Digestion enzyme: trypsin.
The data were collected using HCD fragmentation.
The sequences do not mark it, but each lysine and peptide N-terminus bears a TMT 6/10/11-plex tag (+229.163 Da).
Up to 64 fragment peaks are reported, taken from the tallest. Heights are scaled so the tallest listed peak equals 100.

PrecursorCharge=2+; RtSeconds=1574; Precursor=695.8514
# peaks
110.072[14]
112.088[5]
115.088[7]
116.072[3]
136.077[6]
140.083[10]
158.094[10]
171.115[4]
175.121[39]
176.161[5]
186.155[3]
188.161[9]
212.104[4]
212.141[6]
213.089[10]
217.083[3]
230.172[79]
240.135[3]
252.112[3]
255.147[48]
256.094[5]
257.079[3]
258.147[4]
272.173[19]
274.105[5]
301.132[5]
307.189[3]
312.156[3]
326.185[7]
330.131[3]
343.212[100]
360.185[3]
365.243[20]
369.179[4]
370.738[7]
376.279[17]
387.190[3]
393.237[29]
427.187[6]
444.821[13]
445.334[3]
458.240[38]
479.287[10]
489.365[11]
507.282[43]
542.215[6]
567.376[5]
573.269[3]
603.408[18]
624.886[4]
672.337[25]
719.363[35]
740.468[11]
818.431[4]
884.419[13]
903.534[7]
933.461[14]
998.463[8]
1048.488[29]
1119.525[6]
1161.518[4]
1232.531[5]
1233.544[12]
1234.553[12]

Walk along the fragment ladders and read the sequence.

With m/z 695.8514 and charge 2+, the precursor has a neutral mass of 1389.688 Da.

From the C-terminus, the y series, with water plus one proton (19.018) as its origin:
y1 175.121: +156.103 = R
y2 272.173: +97.052 = P
y3 343.212: +71.039 = A
y4 458.240: +115.028 = D
y5 573.269: +115.029 = D
y6 672.337: +99.068 = V
y8 884.419: +212.082 = perhaps D + P (order unknown)
y9 998.463: +114.044 = N
What is left from the last y ion to MH+: 392.23 = Y with the terminal +229.16

The b ions, taken from the N-terminus, build up from a proton (1.007):
b1 393.237: +392.230 = Y with the terminal +229.16
b2 507.282: +114.045 = N
b4 719.363: +212.081 = perhaps D + P (order unknown)
b5 818.431: +99.068 = V
b6 933.461: +115.030 = D
b7 1048.488: +115.027 = D
b8 1119.525: +71.037 = A
Taking water and the last b ion from MH+ leaves 253.16 = perhaps P + R (order unknown)

The steps fix YN<212.081>VDDAPR, where a mass stands for residues that they leave open.

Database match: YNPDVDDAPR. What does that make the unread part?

212.081 Da is PD, whose residues add up to 212.080.
The whole peptide comes to 1389.673 Da, against 1389.688 measured.

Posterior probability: 99%
Ion assignments: y(3) (343.212), tag ion (230.172), y(2)-NH3 (255.147), b(2) (507.282), y(1) (175.121), y(4) (458.240), b(4) (719.363), b(7) (1048.488), b(1) (393.237), y(6) (672.337), a(1) (365.243), y(2) (272.173), b(6) (933.461), y(8) (884.419), a(2) (479.287), y(1)-NH3 (158.094), int. PD (213.089), y(9) (998.463), y(3)-NH3 (326.185), int. PDVDD (542.215), b(8) (1119.525), int. PDVD (427.187), Y immonium (136.077), R-NH3 immonium (112.088), b(5) (818.431), int. NP (212.104), int. DVD (330.131), int. PDV (312.156), y(5) (573.269)